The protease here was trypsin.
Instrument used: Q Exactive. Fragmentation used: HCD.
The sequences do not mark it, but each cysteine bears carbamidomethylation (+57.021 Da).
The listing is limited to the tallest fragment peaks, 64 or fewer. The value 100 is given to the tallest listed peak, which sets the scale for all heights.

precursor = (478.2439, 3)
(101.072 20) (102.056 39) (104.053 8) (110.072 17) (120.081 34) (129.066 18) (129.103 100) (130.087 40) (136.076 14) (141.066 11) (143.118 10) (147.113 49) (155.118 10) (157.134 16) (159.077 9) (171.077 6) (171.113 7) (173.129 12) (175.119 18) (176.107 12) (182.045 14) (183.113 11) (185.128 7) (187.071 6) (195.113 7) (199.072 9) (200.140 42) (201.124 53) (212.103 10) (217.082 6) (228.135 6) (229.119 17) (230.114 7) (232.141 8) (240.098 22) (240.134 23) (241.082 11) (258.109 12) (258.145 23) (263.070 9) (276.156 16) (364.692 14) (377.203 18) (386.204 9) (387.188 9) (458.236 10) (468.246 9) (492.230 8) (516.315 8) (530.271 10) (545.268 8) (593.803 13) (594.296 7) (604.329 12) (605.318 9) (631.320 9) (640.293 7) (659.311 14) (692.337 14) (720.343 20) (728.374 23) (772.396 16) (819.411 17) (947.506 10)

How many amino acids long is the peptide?
The peptide is 12 residues long.

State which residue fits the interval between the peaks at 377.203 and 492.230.
The interval measures 115.027 and matches aspartate (D), residue mass 115.027.

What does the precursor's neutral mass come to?
The neutral mass is 1431.710 Da, from (m/z − 1.00728) × 3.

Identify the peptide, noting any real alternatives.
VEQEKVDLDTEK
Conf.: firm
Alternatives: none in contention

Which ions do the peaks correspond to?
147.113 y1, 276.156 y2, 377.203 y3, 492.230 y4, 605.318 y5, 720.343 y6, 819.411 y7, 947.506 y8, 229.119 b2, 129.103 y1-H2O, 130.087 y1-NH3, 258.145 y2-H2O, 593.803 y10-H2O++, 594.296 y10-NH3++, 201.124 a2, 386.204 internal QEK, 101.072 Q immonium, 102.056 E immonium

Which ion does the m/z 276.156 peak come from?
You are looking at y2 at m/z 276.156, which corresponds to the last 2 residues (EK), charge 1+.

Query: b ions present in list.
b2.